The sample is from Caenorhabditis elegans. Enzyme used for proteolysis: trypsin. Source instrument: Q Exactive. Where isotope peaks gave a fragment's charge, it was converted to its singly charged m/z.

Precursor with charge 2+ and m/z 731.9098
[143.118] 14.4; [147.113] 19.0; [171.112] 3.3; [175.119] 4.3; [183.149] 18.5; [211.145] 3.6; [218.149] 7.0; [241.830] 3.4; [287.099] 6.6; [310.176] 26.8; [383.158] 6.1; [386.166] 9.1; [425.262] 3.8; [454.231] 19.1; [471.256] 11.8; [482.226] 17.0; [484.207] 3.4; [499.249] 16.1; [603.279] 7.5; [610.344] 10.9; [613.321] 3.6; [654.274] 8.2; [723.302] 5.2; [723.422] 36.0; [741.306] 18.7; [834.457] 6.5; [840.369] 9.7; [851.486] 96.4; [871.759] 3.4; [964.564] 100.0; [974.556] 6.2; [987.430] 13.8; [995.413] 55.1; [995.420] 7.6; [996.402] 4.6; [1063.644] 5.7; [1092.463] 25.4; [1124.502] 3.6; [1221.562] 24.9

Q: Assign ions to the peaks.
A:
143.118 → a2+
171.112 → b2+
175.119 → y1+
287.099 → internal GDN
383.158 → b4-NH3+
386.166 → internal GDNV
425.262 → y3+
471.256 → a5+
482.226 → b5-NH3+
499.249 → b5+
610.344 → y5+
723.422 → y6+
834.457 → y7-NH3+
851.486 → y7+
964.564 → y8+
1063.644 → y9+

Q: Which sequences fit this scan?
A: LGDNVIQINAHLR
ID confidence: 99%